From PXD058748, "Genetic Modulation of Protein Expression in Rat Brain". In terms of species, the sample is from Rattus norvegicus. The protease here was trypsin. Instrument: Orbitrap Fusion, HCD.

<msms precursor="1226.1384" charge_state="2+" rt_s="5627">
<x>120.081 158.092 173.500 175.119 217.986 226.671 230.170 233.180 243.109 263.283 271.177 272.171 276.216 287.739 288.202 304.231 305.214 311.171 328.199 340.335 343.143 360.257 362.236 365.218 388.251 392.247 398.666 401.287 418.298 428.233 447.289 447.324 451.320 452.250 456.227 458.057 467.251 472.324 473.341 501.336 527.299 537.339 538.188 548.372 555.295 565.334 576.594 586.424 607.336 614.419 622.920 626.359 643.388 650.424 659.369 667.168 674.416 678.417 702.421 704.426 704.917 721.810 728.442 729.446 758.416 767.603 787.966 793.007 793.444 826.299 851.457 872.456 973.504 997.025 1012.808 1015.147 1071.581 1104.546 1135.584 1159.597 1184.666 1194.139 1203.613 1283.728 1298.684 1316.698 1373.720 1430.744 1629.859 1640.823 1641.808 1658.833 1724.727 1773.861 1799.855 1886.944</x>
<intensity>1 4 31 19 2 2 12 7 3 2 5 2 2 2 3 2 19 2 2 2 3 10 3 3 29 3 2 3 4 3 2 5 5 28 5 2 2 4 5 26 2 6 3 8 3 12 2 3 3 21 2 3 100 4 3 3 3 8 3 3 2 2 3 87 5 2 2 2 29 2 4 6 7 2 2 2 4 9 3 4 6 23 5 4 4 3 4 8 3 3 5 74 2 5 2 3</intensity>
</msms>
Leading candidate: [TMTpro]-M[Oxidation]LLDPMGGIVMTNDGNAILR (0.99)
Formula: C98[13C]7H180N26[15N]2O32S3
Calculated monoisotopic mass: 2450.2656 Da
Precursor error: -1.4 ppm
Bonds covered: 17 of 19
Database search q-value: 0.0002
Protein: T-complex protein 1 subunit gamma (Cct3, Q6P502)
Location: 49-68
Taxon: Rattus norvegicus
Neutral mass: 2450.262 Da
Matched peaks:
175.12,y1
288.20,y2
401.29,y3
472.32,y4
643.39,y6
758.42,y7
872.46,y8
973.50,y9
1104.55,y10
1203.61,y11
1316.70,y12
1373.72,y13
1430.74,y14
1658.83,y16
1773.86,y17
1886.94,y18
452.25,b1
565.33,b2
678.42,b3
793.44,b4
1135.58,b8
158.09,y1-NH3
271.18,y2-NH3
626.36,y6-NH3
1298.68,y12-H2O
1640.82,y16-H2O
1641.81,y16-NH3
501.34,b2-CH4SO
614.42,b3-CH4SO
729.45,b4-CH4SO
1071.58,b8-CH4SO
1184.67,b9-CH4SO
1283.73,b10-CH4SO
1629.86,b13-CH4SO
537.34,a2
650.42,a3
1194.14,parent-CH4SO++
243.11,internal GNA
343.14,internal PMGG
456.23,internal PMGGI
555.30,internal PMGGIV
305.21,cleaved tag